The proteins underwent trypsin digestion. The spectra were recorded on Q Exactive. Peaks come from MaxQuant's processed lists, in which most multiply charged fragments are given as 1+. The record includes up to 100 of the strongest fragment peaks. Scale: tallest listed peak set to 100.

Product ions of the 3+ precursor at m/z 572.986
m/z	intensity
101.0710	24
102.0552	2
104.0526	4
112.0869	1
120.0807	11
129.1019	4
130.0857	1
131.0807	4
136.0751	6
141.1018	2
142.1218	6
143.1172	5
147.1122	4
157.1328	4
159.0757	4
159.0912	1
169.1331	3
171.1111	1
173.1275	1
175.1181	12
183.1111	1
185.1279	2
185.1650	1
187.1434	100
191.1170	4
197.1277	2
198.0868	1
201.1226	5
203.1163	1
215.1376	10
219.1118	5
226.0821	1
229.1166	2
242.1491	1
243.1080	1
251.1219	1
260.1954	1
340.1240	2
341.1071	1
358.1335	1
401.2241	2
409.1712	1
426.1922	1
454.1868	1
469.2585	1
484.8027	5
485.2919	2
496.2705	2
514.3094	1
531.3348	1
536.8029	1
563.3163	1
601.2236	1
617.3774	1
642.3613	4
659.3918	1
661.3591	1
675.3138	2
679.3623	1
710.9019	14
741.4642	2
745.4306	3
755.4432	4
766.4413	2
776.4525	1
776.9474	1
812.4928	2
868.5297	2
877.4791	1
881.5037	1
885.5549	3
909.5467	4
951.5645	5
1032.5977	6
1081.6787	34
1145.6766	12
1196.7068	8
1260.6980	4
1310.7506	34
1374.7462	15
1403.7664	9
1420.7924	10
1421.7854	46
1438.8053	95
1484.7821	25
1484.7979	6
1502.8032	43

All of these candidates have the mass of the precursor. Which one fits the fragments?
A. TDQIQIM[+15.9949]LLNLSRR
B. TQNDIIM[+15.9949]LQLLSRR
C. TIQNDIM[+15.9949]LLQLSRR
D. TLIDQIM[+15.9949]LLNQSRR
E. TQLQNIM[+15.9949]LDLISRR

It is C, TIQNDIM[+15.9949]LLQLSRR. Ion matches (b and y): 2 for A, 5 for B, 10 for C, 3 for D and 3 for E.

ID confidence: 99%
Fragment ions:
187.1434	a2
1438.8053	y12-CH4SO
1502.8032	y12
1310.7506	y11-CH4SO
1081.6787	y9-CH4SO
101.0710	imm Q
1374.7462	y11
175.1181	y1
1145.6766	y9
215.1376	b2
1196.7068	y10-CH4SO
1032.5977	y8
1484.7979	y12-H2O
755.4432	y6-NH3
642.3613	y5-NH3
104.0526	imm M
1260.6980	y10
885.5549	y7
197.1277	b2-H2O
868.5297	y7-NH3
401.2241	y3-NH3
112.0869	imm R-NH3
659.3918	y5
514.3094	y4-NH3
531.3348	y4
358.1335	internal-QND
679.3623	y11-NH3^2+